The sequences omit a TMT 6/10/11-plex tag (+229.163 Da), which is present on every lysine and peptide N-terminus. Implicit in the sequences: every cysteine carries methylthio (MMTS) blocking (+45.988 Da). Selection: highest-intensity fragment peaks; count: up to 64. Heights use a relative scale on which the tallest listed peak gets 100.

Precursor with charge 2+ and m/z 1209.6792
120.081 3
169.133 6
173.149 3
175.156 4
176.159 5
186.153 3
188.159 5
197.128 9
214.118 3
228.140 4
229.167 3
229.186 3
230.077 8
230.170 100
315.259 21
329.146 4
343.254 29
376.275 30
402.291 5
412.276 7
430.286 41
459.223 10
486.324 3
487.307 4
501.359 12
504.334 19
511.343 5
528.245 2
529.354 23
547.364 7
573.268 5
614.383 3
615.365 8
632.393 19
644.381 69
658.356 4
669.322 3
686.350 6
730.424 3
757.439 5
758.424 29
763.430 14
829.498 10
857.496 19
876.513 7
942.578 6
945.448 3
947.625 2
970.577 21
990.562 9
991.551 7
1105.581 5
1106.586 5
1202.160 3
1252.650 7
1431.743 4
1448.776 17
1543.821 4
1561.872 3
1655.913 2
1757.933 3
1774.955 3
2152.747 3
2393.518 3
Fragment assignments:
120.081 → immonium F
169.133 → internal-PV-CO
197.128 → internal-PV
214.118 → internal-NV
230.077 → internal-N[Deamidated]N
230.170 → intact tag
315.259 → a1
329.146 → internal-VN[Deamidated]N
343.254 → b1
376.275 → y1
402.291 → a2
412.276 → b2-H2O
430.286 → b2
459.223 → internal-PVFD
486.324 → y2-H2O
487.307 → y2-NH3
501.359 → a3
504.334 → y2
511.343 → b3-H2O
529.354 → b3
573.268 → internal-PVFDN
614.383 → y3-H2O
615.365 → y3-NH3
632.393 → y3
644.381 → b4
686.350 → internal-PVFDNL
730.424 → a5
758.424 → b5
763.430 → y4
829.498 → a6
857.496 → b6
876.513 → y5
942.578 → a7
970.577 → b7
990.562 → y6
1105.581 → y7
1106.586 → y7+i
1252.650 → y8
1431.743 → y10-NH3
1448.776 → y10
1561.872 → y11
1655.913 → b13
1757.933 → y13-NH3
1774.955 → y13
Interpretation: ISVN[Deamidated]NVLPVFDNLMQQK (confidence 99%)
Modifications: deamidation on N4 | Formula: C103[13C]8H182N24[15N]2O31S | Theoretical neutral mass: 2417.3394 Da | Precursor mass error: +1.8 ppm | Matched intensity: 89% | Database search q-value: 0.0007 | From protein: Cathepsin D (A5HC45) | Measured neutral mass: 2417.344 Da | Order taken from the database: P8-V9

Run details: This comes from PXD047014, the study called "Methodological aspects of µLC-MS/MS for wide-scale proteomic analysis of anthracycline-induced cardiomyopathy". Species of origin: Oryctolagus cuniculus. LV myocardium lysed in SDC/urea, TCEP/MMTS, acetone precipitation, Lys-C/trypsin digestion, TMT 10-plex labelling and pooling, high-pH reversed-phase fractionation, microflow (HALO C18, 1 mm) or nanoflow LC on Q Exactive Plus, positive mode MS2. Sample details: strain: New Zealand White; material: left ventricular myocardium; tmt channels: daunorubicin-treated and saline control, 3 animals each. Peptides were generated by digestion with trypsin. The fragmentation method was HCD.